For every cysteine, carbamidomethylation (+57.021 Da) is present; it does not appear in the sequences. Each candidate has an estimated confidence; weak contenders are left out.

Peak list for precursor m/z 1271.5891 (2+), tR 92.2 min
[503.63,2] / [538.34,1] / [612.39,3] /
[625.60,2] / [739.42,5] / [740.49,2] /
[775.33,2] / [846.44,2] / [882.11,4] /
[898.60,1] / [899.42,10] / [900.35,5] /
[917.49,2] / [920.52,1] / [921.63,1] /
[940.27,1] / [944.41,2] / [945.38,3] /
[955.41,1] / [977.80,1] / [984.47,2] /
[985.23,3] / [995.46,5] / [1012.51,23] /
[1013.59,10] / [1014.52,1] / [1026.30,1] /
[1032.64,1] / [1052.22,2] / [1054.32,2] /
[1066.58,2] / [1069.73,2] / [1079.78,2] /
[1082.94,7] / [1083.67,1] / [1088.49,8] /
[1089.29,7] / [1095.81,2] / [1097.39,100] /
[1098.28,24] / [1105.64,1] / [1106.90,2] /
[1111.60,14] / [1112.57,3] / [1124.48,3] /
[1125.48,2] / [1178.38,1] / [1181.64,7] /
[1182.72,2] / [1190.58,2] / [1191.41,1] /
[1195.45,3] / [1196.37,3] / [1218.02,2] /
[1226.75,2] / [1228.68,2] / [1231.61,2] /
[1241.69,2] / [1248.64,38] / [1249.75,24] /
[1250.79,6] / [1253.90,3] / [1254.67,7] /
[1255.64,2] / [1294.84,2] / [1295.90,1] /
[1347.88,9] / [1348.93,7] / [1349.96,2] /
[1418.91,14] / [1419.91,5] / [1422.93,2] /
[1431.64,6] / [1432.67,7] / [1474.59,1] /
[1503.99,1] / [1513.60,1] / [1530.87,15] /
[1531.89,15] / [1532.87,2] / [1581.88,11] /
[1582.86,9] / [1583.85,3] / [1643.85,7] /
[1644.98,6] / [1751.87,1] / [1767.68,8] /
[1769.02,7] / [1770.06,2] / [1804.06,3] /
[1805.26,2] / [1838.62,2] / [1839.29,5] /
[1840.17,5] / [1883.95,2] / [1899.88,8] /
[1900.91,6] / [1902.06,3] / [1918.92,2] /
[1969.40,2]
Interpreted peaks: 538.34 (y4), 739.42 (y6), 899.42 (y7), 1012.51 (y8), 1111.60 (y9), 1248.64 (y10), 1347.88 (y11), 1418.91 (y12), 1581.88 (y13), 1097.39 (y19 2+), 775.33 (b6), 1124.48 (b9), 1195.45 (b10), 1431.64 (b12), 1530.87 (b13), 1643.85 (b14), 995.46 (y8-NH3), 1231.61 (y10-NH3), 944.41 (b8-NH3), 1899.88 (b16-H2O), 740.49 (y6 iso1), 900.35 (y7 iso1), 1013.59 (y8 iso1), 1112.57 (y9 iso1), 1125.48 (b9 iso1), 1249.75 (y10 iso1), 1348.93 (y11 iso1), 1419.91 (y12 iso1), 1432.67 (b12 iso1), 1531.89 (b13 iso1), 1582.86 (y13 iso1), 1644.98 (b14 iso1)
Best hit: YWPQEAGEYAVHVLCNSEDIR[+6.0201] [99%]
Modified residues: a heavy SILAC label on R21; Molecular formula: C106[13C]6H162N30O36S; Monoisotopic mass: 2541.1690 Da; Mass error: -2.1 ppm; Share of listed intensity explained: 65%; Backbone bonds with an ion: 11 of 20; Source protein: Filamin-A (Flna, Q8BTM8); Taxon: Mus musculus; Neutral mass: 2541.164 Da

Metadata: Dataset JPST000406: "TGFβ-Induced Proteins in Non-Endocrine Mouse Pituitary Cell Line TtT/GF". The sample is from Mus musculus. The sample: strain: TtT/GF; material: cultured cells; silac mix: vehicle (light) and TGFβ (heavy); fraction: fraction 3. Proteins were digested with trypsin. Note that the instrument was LTQ Orbitrap. The fragment scans are low resolution (about ±0.5 m/z).